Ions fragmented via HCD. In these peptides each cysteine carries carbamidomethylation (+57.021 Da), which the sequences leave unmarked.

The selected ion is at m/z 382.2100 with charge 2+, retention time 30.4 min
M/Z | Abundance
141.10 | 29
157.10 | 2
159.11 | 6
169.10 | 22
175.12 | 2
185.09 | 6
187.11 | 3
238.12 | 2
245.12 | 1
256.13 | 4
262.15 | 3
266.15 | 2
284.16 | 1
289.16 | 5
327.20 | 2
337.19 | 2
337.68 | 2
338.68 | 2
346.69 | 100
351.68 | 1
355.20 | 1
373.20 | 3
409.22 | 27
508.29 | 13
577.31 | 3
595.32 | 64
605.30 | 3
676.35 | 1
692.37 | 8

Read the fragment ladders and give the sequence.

The 2+ precursor ion, m/z 382.2100, has neutral mass 762.405 Da.

From the C-terminus, the y series, with water plus one proton (19.018) as its origin:
y1 175.12: +156.10 = R
y2 262.15: +87.03 = S
y3 409.22: +147.07 = F
y4 508.29: +99.07 = V
y5 595.32: +87.03 = S
y6 692.37: +97.05 = P
Intact peptide (MH+) less the final y ion: 71.04 = A

In the b series, reading runs from the N-terminus and begins at a proton (1.007):
b2 169.10: +168.09 = a mass that would fit A + P
b3 256.13: +87.03 = S
b4 355.20: +99.07 = V
Whole peptide (MH+, less water) minus the last b ion: 390.20 = a stretch that the mass alone does not identify

APSVFSR matches; calculated mass 762.402 Da.

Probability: 99%
Identified fragments: y1+ (175.12), y2+ (262.15), y3+ (409.22), y4+ (508.29), y5+ (595.32), y6+ (692.37), y6++ (346.69), b2+ (169.10), b3+ (256.13), b4+ (355.20), y2-NH3+ (245.12), y5-H2O+ (577.31), y5-H2O++ (289.16), y6-H2O++ (337.68), b3-H2O+ (238.12), b4-H2O+ (337.19), a2+ (141.10), a4+ (327.20), p-H2O++ (373.20), int PS-CO (157.10), int SV-CO (159.11), int PS (185.09), int SV (187.11), int PSV-H2O (266.15), int PSV (284.16)